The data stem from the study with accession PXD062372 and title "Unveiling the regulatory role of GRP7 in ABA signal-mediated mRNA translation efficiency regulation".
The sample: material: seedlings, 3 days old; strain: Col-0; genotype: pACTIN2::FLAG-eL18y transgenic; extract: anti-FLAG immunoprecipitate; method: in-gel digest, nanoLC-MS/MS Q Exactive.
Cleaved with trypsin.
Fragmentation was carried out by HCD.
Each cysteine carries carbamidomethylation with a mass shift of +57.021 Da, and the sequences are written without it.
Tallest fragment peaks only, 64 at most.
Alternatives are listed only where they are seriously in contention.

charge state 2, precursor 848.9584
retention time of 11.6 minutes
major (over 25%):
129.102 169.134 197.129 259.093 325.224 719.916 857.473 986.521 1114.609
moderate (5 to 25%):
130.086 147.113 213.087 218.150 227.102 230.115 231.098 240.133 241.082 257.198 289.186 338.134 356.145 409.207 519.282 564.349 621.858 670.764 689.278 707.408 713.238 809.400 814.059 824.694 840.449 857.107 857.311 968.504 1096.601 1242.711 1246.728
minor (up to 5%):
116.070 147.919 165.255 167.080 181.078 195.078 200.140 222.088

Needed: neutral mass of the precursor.
That works out to 1695.902 Da: (m/z − 1.00728) × 2.

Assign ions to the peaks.
147.113 → y1 +K
218.150 → y2 +A
289.186 → y3 +A
857.473 → y8
986.521 → y9 +E
1114.609 → y10 +K
1242.711 → y11 +K
621.858 → y11++
719.916 → y13++ +PV
259.093 → b2 +EE
356.145 → b3 +P
840.449 → b7
129.102 → y1-H2O
130.086 → y1-NH3
200.140 → y2-H2O
968.504 → y9-H2O
1096.601 → y10-H2O
241.082 → b2-H2O
338.134 → b3-H2O
231.098 → a2
169.134 → internal PV-CO
197.129 → internal PV
227.102 → internal EP
230.115 → internal TQ
257.198 → internal KK
325.224 → internal PVK

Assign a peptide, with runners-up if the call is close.
EEPVKKEPETQLAAK
Match confidence: 99%